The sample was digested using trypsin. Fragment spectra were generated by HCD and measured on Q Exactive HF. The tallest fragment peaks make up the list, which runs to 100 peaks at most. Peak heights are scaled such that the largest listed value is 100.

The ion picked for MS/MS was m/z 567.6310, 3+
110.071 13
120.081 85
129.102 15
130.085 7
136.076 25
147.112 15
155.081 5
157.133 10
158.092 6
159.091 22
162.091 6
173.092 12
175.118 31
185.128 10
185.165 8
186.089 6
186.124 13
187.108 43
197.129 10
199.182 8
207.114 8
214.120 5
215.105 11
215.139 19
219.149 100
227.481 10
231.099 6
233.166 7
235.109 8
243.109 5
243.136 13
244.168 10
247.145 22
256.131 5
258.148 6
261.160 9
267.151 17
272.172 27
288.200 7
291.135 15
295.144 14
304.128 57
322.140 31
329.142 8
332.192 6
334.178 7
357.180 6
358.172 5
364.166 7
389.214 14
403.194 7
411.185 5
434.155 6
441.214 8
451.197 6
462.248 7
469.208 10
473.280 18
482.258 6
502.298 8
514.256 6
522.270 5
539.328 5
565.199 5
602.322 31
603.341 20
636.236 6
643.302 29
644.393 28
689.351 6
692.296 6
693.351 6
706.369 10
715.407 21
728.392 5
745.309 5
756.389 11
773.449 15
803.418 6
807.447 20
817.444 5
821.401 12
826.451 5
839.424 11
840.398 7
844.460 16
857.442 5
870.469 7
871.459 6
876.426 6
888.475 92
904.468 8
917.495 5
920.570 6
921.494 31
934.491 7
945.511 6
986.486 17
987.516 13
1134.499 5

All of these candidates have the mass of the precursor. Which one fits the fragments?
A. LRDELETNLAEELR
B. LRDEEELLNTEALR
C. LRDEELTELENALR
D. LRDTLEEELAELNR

Answer: C

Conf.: confident, 99%
Assignments: 158.092 -> y1-NH3 | 175.118 -> y1 | 288.200 -> y2 | 473.280 -> y4 | 514.256 -> b4 | 602.322 -> y5 | 643.302 -> b5 | 715.407 -> y6 | 728.392 -> a6 | 756.389 -> b6 | 826.451 -> y7-H2O | 839.424 -> b7-H2O | 840.398 -> b7-NH3 | 844.460 -> y7 | 857.442 -> b7 | 945.511 -> y8 | 986.486 -> b8